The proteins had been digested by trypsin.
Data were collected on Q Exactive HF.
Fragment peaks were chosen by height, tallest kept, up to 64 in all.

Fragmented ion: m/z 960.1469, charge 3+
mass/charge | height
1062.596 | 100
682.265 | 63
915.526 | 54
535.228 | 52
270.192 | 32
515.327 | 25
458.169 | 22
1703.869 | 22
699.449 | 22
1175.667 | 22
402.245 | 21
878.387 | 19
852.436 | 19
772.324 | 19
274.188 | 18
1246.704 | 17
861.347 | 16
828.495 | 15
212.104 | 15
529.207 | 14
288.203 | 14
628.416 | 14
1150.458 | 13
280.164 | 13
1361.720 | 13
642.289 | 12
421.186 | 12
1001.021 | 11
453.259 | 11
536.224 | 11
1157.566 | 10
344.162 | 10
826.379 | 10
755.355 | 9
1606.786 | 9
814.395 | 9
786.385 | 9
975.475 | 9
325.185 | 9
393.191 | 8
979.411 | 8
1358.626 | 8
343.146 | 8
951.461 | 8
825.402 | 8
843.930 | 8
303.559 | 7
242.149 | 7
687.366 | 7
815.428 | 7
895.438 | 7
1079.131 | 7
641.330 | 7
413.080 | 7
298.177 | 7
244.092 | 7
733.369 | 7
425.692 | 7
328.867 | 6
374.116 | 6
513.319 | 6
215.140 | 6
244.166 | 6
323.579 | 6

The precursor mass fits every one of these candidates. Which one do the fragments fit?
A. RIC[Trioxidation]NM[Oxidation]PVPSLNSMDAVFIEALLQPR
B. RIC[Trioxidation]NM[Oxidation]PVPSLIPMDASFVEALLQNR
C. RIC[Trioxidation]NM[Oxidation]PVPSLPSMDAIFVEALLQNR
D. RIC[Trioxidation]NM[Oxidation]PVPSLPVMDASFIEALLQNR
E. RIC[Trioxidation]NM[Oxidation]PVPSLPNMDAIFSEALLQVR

The answer is RIC[Trioxidation]NM[Oxidation]PVPSLPNMDAIFSEALLQVR, option E. Count the b and y ions that match: 9 for A, 8 for B, 8 for C, 8 for D and 19 for E.

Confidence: high, 90%
Peak assignments:
  1062.596 y9
  682.265 b5
  915.526 y8
  535.228 b4
  270.192 b2
  515.327 y4
  458.169 internal PNMD
  1703.869 y15
  699.449 y6
  1175.667 y10
  402.245 y3
  878.387 b7
  852.436 y15(2+)
  274.188 y2
  1246.704 y11
  861.347 b7-NH3
  828.495 y7
  212.104 internal PN
  529.207 internal PNMDA
  628.416 y5
  280.164 internal PSL-H2O
  1361.720 y12
  642.289 internal PNMDAI
  421.186 b3
  1001.021 y18(2+)
  1157.566 b10-H2O
  344.162 internal M[Oxidation]PV
  325.185 internal LPN
  393.191 a3
  343.146 internal PNM
  843.930 y15-NH3(2+)
  242.149 internal LQ
  413.080 internal C[Trioxidation]NM[Oxidation]
  298.177 internal PSL